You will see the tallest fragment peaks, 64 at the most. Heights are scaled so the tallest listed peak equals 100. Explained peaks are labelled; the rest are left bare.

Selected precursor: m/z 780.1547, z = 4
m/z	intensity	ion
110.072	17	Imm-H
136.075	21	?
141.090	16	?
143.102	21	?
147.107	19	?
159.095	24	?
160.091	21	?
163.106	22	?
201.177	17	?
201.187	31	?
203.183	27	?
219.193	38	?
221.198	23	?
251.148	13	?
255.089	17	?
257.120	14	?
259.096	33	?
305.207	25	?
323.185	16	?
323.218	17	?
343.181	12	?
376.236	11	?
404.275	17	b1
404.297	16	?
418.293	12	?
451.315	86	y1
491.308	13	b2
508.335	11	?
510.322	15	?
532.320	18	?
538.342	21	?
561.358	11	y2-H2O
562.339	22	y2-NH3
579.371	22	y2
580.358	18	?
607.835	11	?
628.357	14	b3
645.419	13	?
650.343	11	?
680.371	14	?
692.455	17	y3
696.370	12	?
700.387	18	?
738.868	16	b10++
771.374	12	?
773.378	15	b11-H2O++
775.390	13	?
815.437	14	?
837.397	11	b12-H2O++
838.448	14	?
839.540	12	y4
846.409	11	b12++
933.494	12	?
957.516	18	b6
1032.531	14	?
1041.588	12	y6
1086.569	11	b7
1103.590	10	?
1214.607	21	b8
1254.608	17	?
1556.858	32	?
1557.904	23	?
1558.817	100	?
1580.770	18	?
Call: (+304.21)-VSHLTDEQFDSQISNASDFIQK(+304.21) (confidence 0.99)
Modified residues: an iTRAQ 8-plex tag on the N-terminus and an iTRAQ 8-plex tag on K22 | Formula: C122[13C]14H213N35[15N]2O46 | Calculated mass: 3116.5876 Da | Mass error: +0.7 ppm | Backbone bonds with an ion: 13 of 21 | Source protein: Phagocyte signaling-impaired protein (Ahy_B07g087114, A0A444YB92) | Location: 301-322 | Stretches of unproven order: L4-D6, F9-D10, S11-Q12, I13-A16, S17-D18

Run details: The sample was sourced from Arachis hypogaea. Sample details: run type: fraction series; material: shell; extract: high-pH reversed-phase peptide fraction; itraq channels: mixed treatment conditions. enzyme=trypsin. Data acquired on TripleTOF 5600.